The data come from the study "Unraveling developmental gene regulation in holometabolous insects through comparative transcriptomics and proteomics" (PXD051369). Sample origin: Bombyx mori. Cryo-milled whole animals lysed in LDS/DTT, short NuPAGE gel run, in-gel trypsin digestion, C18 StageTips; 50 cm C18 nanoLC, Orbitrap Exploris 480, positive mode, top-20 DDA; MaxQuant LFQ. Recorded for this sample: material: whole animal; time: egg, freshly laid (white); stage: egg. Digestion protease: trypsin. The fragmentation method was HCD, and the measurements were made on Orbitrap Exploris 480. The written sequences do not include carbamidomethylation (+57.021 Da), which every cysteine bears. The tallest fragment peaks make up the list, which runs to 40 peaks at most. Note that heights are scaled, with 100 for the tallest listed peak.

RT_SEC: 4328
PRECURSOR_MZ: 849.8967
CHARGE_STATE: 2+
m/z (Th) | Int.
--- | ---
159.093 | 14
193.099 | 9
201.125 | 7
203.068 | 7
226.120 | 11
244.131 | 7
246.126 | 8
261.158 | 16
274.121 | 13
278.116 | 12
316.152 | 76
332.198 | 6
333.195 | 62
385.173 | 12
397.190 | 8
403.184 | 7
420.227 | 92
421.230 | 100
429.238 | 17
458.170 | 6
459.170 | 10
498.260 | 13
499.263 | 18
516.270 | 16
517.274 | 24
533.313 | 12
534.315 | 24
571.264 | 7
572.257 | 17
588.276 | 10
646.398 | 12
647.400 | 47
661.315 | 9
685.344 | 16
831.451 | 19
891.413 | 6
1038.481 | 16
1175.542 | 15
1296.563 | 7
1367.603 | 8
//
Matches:
  GYGFVHFETEEAANK | very strong, 99%
Modified residues: none | Molecular formula: C77H107N19O25 | Mass error: +6.1 ppm | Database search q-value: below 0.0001 | Precursor neutral mass: 1697.779 Da
Fragment annotation:
a(2): 193.099
y(2)-NH3: 244.131
y(2): 261.158
b(3): 278.116
y(3): 332.198
y(10)(2+): 588.276
b(6): 661.315
y(8): 891.413
b(9): 1038.481
y(10): 1175.542
b(11): 1296.563
b(12): 1367.603